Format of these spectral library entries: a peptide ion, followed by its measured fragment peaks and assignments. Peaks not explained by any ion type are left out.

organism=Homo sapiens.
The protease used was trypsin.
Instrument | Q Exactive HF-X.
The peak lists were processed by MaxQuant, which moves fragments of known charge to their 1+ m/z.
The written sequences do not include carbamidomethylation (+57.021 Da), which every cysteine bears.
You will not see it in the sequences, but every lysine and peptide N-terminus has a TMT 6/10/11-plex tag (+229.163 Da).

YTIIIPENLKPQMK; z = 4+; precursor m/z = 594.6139
(101.071 3) immonium Q
(102.055 2) immonium E
(136.076 8) immonium Y
(199.108 14) internal PE-CO
(226.119 6) internal PQ
(227.103 15) internal PE
(228.135 2) internal NL
(230.171 98) whole tag
(244.094 2) internal EN
(341.147 20) internal PEN
(365.239 4) a1
(376.277 30) y1
(393.235 14) b1
(454.230 3) internal IPEN
(466.287 5) a2
(471.351 4) internal LK
(476.272 5) b2-H2O
(494.283 49) b2
(507.318 19) y2
(579.372 14) a3
(585.394 10) internal NLK
(589.357 10) b3-H2O
(607.367 100) b3
(618.349 3) y3-NH3
(635.376 9) y3
(692.457 9) a4
(714.437 7) internal ENLK
(714.926 1) y8-NH3 2+
(720.452 80) b4
(732.430 78) y4
(811.490 31) internal PENLK
(833.536 13) b5
(1089.689 19) y5
(1202.772 6) y6
(1299.790 2) y7-NH3
(1316.817 19) y7
(1445.859 9) y8
(1524.897 2) y9-H2O
(1542.913 55) y9
How sure: 0.99

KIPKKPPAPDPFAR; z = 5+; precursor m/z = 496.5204
(112.087 2) immonium R-NH3
(120.081 8) immonium F
(158.093 4) y1-NH3
(175.119 18) y1
(185.093 2) internal PD-CO
(213.087 3) internal PD
(217.134 4) internal PF-CO
(229.130 3) y2-NH3
(230.171 23) whole tag
(245.129 4) internal PF
(245.643 2) y4 2+
(246.156 2) y2
(266.151 2) internal PPA
(316.166 2) internal PFA
(376.198 2) y3-NH3
(393.225 4) y3
(455.320 2) internal PK
(473.251 6) y4-NH3
(478.230 5) internal PPAPD
(490.278 87) y4
(559.435 7) a1
(587.429 13) b1
(605.305 2) y5
(672.518 10) a2
(700.513 10) b2
(702.358 6) y6
(870.449 2) y8
(967.502 4) y9
(1077.720 2) internal PKKPPA
(1154.825 4) b4
(1484.089 10) a5
(1512.084 16) b5
(1592.107 16) b6-NH3
(1749.232 35) a8
(1777.226 33) b8
(1989.306 100) b10
How sure: 0.99

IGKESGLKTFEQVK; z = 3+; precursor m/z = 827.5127
(230.171 29) whole tag
(315.260 3) a1
(343.255 4) b1
(376.277 10) y1
(475.345 3) y2
(603.404 3) y3
(732.448 2) y4
(879.516 3) y5
(886.578 2) b4
(980.566 3) y6
(1030.632 2) b6
(1115.721 1) a7
(1143.714 1) b7
(1337.823 2) y7
(1472.982 2) a8
(1500.978 4) b8
(1594.963 3) y10
(1602.027 2) b9
(1724.008 2) y11
(1749.092 1) b10
(1878.137 4) b11
(1978.202 2) a12
(2006.195 6) b12
(2077.268 1) a13
(2105.264 2) b13
(2138.288 4) y13
(2480.535 100) parent
How sure: 0.99